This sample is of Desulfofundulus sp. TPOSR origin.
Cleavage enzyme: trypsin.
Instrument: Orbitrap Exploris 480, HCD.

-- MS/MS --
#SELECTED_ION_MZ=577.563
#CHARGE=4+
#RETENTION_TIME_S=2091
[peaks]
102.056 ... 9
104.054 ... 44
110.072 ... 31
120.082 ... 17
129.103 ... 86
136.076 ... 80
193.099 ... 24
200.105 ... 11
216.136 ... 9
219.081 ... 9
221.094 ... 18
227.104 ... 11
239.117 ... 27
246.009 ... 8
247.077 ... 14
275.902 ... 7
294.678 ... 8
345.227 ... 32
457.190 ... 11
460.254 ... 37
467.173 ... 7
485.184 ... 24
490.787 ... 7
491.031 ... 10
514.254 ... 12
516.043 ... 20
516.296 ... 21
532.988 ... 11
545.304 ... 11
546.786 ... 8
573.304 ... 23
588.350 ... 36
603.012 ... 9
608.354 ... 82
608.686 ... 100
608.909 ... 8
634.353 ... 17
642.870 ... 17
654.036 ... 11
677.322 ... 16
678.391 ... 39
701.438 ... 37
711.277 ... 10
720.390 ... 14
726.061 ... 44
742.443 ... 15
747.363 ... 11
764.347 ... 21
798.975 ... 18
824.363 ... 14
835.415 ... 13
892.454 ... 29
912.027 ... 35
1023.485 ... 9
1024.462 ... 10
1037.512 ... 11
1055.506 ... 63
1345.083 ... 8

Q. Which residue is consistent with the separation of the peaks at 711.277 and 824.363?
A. The interval measures 113.086 and matches leucine or isoleucine (L/I), residue mass 113.084.

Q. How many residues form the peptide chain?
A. 20 residues in total.

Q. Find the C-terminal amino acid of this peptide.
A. R, arginine.

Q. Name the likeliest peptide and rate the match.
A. MDTHPEIKAQVNEILKDIGR
Assignment confidence: secure, 99%

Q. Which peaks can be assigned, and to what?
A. immonium E 102.056, immonium M 104.054, immonium H 110.072, int. AQ 200.105, a2 219.081, int. PE 227.104, int. TH 239.117, b2 247.077, y5++ 294.678, y3 345.227, a4 457.190, y4 460.254, b4-H2O 467.173, b4 485.184, y18++++ 516.043, y18++++ isotope 516.296, y14+++ 532.988, precursor-NH3++++ 573.304, y5 588.350, y16+++ 608.354, y16+++ isotope 608.686, y11-NH3++ 634.353, y11++ 642.870, y17+++ 654.036, y12++ 678.391, y6 701.438, b6 711.277, y19+++ 726.061, y13++ 742.443, b13++ 747.363, y14++ 798.975, b7 824.363, y16++ 912.027, b9 1023.485